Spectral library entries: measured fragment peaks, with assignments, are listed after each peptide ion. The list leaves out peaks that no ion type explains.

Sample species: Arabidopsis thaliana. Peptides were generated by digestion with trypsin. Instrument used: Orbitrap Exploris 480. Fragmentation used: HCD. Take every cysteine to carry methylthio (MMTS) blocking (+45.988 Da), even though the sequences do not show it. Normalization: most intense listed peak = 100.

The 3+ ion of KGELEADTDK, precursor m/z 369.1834
> 129.103 : 100 y1-H2O
> 428.251 : 79 b4
> 478.216 : 66 y4
> 549.253 : 60 y5
> 147.113 : 59 y1
> 363.188 : 56 y3
> 262.140 : 49 y2
> 315.167 : 48 b3
> 130.087 : 30 y1-NH3
> 557.293 : 30 b5
> 297.157 : 27 b3-H2O
> 660.286 : 23 y6-H2O
> 460.206 : 22 y4-H2O
Confidence in the match: 0.99

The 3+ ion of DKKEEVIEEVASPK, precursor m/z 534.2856
> 759.391 : 100 y7
> 244.166 : 70 y2
> 729.380 : 58 b6
> 630.354 : 47 y6
> 129.103 : 38 y1-H2O
> 331.198 : 34 y3
> 402.236 : 30 y4
> 501.306 : 30 y5
> 741.382 : 24 y7-H2O
> 872.474 : 23 y8
> 365.193 : 14 b6++
> 384.225 : 12 y4-H2O
> 147.113 : 11 y1
> 711.370 : 11 b6-H2O
> 243.135 : 10 int IE
> 842.464 : 10 b7
> 226.119 : 10 b2-H2O
> 226.156 : 10 y2-H2O
> 486.257 : 10 b8++
> 421.736 : 9 b7++
> 259.093 : 9 int EE
> 701.387 : 9 a6
> 215.140 : 8 int IE-CO
> 612.337 : 8 y6-H2O
> 1100.552 : 8 b9
> 550.779 : 7 b9++
Confidence in the match: 0.99

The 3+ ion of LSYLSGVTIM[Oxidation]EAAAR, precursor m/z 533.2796
> 136.076 : 100 imm. Y
> 664.310 : 91 y6
> 201.124 : 83 b2
> 600.312 : 71 y6-CH4SO
> 517.275 : 69 y5
> 388.231 : 42 y4
> 173.129 : 34 a2
> 814.444 : 33 y8-CH4SO
> 878.443 : 29 y8
> 346.177 : 26 b3-H2O
> 175.120 : 24 y1
> 187.145 : 23 int TI-CO
> 713.399 : 22 y7-CH4SO
> 364.187 : 21 b3
> 317.195 : 20 y3
> 777.395 : 20 y7
> 223.109 : 19 int SY-CO
> 1121.561 : 19 y11
> 300.661 : 18 y6-CH4SO++
> 332.658 : 16 y6++
> 1057.571 : 15 y11-CH4SO
> 215.140 : 14 int TI
> 251.104 : 13 int SY
> 803.430 : 9 b8-H2O
> 277.086 : 9 int M[Oxidation]E
> 1034.535 : 9 y10
Confidence in the match: 0.99